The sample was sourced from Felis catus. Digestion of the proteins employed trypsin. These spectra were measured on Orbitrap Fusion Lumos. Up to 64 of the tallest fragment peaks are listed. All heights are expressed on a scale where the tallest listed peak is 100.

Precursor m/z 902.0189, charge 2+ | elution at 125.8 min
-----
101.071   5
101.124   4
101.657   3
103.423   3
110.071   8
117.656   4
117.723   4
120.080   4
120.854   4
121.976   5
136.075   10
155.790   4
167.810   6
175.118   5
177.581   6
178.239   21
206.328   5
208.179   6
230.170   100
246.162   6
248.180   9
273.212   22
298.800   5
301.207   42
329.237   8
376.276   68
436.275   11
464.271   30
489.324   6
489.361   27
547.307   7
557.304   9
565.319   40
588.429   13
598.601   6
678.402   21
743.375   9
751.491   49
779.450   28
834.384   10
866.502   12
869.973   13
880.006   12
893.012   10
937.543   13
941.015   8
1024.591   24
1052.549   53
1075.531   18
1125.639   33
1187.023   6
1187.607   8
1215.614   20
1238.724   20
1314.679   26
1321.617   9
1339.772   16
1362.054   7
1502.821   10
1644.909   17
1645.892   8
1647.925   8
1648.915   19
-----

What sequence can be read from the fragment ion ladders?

The precursor, m/z 902.0189 with charge state 2+, has neutral mass 1802.023 Da.

Here is the y series, read from the C-terminus and starting from water plus a proton (19.018):
y1 376.276: +357.258 = K(+229.16)
y2 489.361: +113.085 = L/I
y3 588.429: +99.068 = V
y4 751.491: +163.062 = Y
y ion 1024.591: +273.100 = tentatively C(+57.02) + L/I, or S + W, order unknown
y ion 1125.639: +101.048 = T
y ion 1238.724: +113.085 = L/I
y ion 1339.772: +101.048 = T
y ion 1502.821: +163.049 = Y
Gap between the last y ion and the whole peptide (MH+): 300.21 = A with the terminal +229.16

The b series goes from the N-terminus, and its starting value is a proton (1.007):
b1 301.207: +300.200 = A with the terminal +229.16
b2 464.271: +163.064 = Y
b3 565.319: +101.048 = T
b4 678.402: +113.083 = L/I
b5 779.450: +101.048 = T
b ion 1052.549: +273.099 = tentatively C(+57.02) + L/I, or S + W, order unknown
b ion 1215.614: +163.065 = Y
b ion 1314.679: +99.065 = V
From the last b ion to the whole peptide (MH+ - H2O): 470.34 = tentatively K(+229.16) + L/I, order unknown

Sequence with mass gaps: (tmt)-AYTLT{273.099}YVLK(tmt). L = Leu or Ile.

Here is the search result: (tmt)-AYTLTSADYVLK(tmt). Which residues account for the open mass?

The gap of 273.099 is SAD, calculated 273.096.
Whole peptide: calculated 1802.023 Da, measured 1802.023.

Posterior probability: 99%
Peak assignments: 136.075 (immonium Y) | 230.170 (whole tag) | 273.212 (a1) | 301.207 (b1) | 376.276 (y1) | 436.275 (a2) | 464.271 (b2) | 489.361 (y2) | 547.307 (b3-H2O) | 565.319 (b3) | 588.429 (y3) | 678.402 (b4) | 751.491 (y4) | 779.450 (b5) | 893.012 (precursor-H2O++) | 1024.591 (y7) | 1052.549 (b8) | 1125.639 (y8) | 1215.614 (b9) | 1238.724 (y9) | 1314.679 (b10) | 1339.772 (y10) | 1502.821 (y11)